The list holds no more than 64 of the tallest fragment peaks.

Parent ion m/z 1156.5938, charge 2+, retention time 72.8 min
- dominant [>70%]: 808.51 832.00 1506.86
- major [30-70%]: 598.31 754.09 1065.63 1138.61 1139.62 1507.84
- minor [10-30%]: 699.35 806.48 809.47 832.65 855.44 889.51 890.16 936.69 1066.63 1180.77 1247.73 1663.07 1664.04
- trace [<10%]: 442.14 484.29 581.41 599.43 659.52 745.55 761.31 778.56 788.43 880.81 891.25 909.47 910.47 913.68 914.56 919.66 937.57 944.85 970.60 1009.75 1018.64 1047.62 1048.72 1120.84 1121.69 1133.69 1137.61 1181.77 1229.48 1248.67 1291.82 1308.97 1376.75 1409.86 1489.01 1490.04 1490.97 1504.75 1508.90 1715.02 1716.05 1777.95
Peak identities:
ion	m/z
y5	598.31
y7 +PI	808.51
y8 +K	936.69
y9 +E	1065.63
y10 +D	1180.77
y11 +Q	1308.97
y12 +T	1409.86
y13 +P	1506.86
y13++	754.09
y15 +GV	1663.07
y15++	832.00
y16 +N(deam)	1777.95
y16++	889.51
y18++ +EE	1018.64
b7	806.48
b11	1247.73
b12 +E	1376.75
b13 +K	1504.75
b15 +PI	1715.02
y4-NH3	484.29
y5-NH3	581.41
y8-NH3	919.66
y9-H2O	1047.62
y11-NH3	1291.82
y13-H2O	1489.01
b7-H2O	788.43
b11-H2O	1229.48
a7	778.56
y5 M+1	599.43
y7 M+1	809.47
y8 M+1	937.57
y9 M+1	1066.63
y10 M+1	1181.77
b11 M+1	1248.67
y13 M+1	1507.84
y15 M+1	1664.04
b15 M+1	1716.05
Match: YLEEN(deam)GVPTQDEKPIPNVIR
Confidence: 98%
Competing matches: n/a
Mods: deamidation on N5; Theoretical neutral mass: 2311.1696 Da; Mass error: +1.5 ppm; Matched intensity: 74%; Backbone bonds with an ion: 11 of 19; Source protein: Catechol 2,3-dioxygenase-like lactoylglutathione lyase family enzyme (HNR31_001894, A0A7W0BY06); Residues: 86-105; Taxon: Thermaerobacillus caldiproteolyticus; Precursor neutral mass: 2311.173 Da

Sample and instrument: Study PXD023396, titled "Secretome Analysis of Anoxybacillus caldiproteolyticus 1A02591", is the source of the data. Origin (species): Thermaerobacillus caldiproteolyticus. Secreted proteases of a thermophilic deep-sea hydrothermal vent bacterium were surveyed to understand its role in organic nitrogen degradation. The strain was grown in casein medium and the culture supernatant proteome was analysed in a single run. Recorded for this sample: strain: 1A02591; material: culture supernatant (secretome); medium: casein medium (0.3% casein, 0.2% yeast extract, artificial seawater, pH 7.5); time: 12 h growth at 55°C; extract: TCA/acetone precipitated proteins, trypsin digest; genome: JAEILW000000000. Enzyme used for proteolysis: trypsin. Instrument = LTQ Orbitrap Elite; fragmentation = CID. Fragment tolerance: 0.5 m/z.